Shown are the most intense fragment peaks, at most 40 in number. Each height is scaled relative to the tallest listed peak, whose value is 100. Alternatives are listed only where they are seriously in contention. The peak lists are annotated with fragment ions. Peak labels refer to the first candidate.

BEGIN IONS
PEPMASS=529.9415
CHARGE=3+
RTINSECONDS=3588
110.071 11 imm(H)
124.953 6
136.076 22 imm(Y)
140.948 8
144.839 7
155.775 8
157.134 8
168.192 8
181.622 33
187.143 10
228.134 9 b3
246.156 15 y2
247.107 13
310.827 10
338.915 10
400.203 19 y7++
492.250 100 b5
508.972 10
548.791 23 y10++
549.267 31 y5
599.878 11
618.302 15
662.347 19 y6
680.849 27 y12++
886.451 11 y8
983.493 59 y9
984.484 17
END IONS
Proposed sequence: GGIYTLPSHLSSEAR
ID confidence: very high, 99%
Mods: none; Molecular formula: C69H110N20O23; Mass error: -1.6 ppm

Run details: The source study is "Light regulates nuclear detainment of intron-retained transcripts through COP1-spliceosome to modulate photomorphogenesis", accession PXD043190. Derived from Arabidopsis thaliana. Enzyme: trypsin. Tandem mass spectra were obtained on Orbitrap Fusion by means of HCD fragmentation.